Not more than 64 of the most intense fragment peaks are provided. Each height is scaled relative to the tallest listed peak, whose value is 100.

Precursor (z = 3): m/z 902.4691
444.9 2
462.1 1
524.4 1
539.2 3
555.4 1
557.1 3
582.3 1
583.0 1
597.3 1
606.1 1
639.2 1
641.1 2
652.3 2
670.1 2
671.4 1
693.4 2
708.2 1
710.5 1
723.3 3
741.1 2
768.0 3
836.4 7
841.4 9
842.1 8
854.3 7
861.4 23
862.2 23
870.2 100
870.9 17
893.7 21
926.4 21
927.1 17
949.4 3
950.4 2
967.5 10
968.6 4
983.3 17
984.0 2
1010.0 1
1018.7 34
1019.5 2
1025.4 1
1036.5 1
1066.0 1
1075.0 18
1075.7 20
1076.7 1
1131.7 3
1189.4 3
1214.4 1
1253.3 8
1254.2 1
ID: SLQDIIAILGM[Oxidation]DE[Methyl]LSEEDKLTVSR (60%) or SLQDIIAILGM[Oxidation]DELSE[Methyl]EDKLTVSR (10%) or SLQDIIAILGM[Oxidation]DELSEE[Methyl]DKLTVSR (10%) or SLQDIIAILGM[Oxidation]D[Methyl]ELSEEDKLTVSR (5%)
Fragment ions (best match):
768.0	y13^2
841.4	y14^2
870.2	y15^2
926.4	y16^2
983.3	y17^2
1018.7	y18^2
1075.0	y19^2
1131.7	y20^2
1189.4	y21^2
1253.3	y22^2
557.1	b5
670.1	b6
854.3	b8
967.5	b9
539.2	b5-H2O
652.3	b6-H2O
723.3	b7-H2O
836.4	b8-H2O
949.4	b9-H2O
870.9	b16-H2O^2
861.4	y15-NH3^2 or y15-H2O^2
950.4	b9-H2O 13C
968.6	b9 13C

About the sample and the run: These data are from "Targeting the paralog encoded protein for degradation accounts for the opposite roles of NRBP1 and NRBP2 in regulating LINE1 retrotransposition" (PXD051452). The sample comes from Homo sapiens. The sample: strain: MCF-7; material: cells; extract: immunoprecipitate, in-gel trypsin digest. Cleaved with trypsin. The fragment scans are low resolution (about ±0.5 m/z).